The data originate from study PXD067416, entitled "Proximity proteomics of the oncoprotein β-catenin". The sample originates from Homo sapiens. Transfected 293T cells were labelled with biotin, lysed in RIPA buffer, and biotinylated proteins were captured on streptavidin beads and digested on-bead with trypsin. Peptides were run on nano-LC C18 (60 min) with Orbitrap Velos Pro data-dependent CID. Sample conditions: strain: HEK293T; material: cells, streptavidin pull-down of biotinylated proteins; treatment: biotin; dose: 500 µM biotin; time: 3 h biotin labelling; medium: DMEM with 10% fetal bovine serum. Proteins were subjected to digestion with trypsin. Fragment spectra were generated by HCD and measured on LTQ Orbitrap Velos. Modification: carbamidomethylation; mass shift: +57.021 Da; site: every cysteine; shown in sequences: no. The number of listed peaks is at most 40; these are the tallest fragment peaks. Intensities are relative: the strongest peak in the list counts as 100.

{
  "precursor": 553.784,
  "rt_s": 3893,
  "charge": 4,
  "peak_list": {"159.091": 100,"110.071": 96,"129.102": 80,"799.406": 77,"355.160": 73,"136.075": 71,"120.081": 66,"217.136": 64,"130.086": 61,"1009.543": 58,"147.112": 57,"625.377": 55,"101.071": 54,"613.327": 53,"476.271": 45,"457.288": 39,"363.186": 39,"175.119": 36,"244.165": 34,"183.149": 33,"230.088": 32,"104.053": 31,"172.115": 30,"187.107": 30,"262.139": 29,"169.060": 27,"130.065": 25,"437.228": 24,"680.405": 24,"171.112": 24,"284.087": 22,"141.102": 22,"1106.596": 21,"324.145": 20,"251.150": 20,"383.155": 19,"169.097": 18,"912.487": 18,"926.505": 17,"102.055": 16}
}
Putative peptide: QGDVYRQGTTPPIWHLTDK [very high]
PTMs: none
Explained intensity: 60%
Backbone bonds with an ion: 9 of 18
Protein: Double-stranded RNA-specific adenosine deaminase (ADAR, P55265)
Residues: 340-358
Protein's organism: Homo sapiens
Measured neutral mass: 2211.107 Da
Ion assignments: 147.11 is y(1), 262.14 is y(2), 363.19 is y(3), 476.27 is y(4), 613.33 is y(5), 799.41 is y(6), 912.49 is y(7), 1009.54 is y(8), 1106.60 is y(9), 129.10 is y(1)-H2O, 130.09 is y(1)-NH3, 169.06 is b(2)-NH3, 284.09 is b(3)-NH3, 383.16 is b(4)-NH3, 101.07 is a(1), 251.15 is internal HL, 324.15 is internal WH, 437.23 is internal IWH, 110.07 is immonium H, 136.08 is immonium Y, 159.09 is immonium W